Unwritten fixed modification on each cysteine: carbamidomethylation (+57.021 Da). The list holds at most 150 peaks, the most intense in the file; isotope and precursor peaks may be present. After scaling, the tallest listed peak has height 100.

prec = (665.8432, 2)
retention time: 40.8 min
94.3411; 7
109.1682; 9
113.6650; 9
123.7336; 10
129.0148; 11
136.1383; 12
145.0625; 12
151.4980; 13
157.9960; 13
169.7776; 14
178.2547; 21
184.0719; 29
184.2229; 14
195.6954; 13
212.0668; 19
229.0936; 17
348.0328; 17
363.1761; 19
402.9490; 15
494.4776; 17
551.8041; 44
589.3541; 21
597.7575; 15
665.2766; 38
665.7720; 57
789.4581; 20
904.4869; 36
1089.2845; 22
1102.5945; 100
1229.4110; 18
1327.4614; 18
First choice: NNPTDSILLMGR
Probability: 90%
Chemical formula: C55H95N17O19S; Calculated mass: 1329.6711 Da; Mass error: +0.6 ppm; Intensity explained: 40%; Observed mass: 1329.672 Da
What each peak is: [(363.1761, "y_3"), (589.3541, "y_5"), (789.4581, "y_7"), (904.4869, "y_8"), (1102.5945, "y_10"), (551.8041, "y_10++"), (229.0936, "b_2"), (212.0668, "b_2-NH3")]

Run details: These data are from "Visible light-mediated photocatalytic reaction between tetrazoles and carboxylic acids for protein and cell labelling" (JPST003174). Protease: trypsin. Fragmentation = HCD.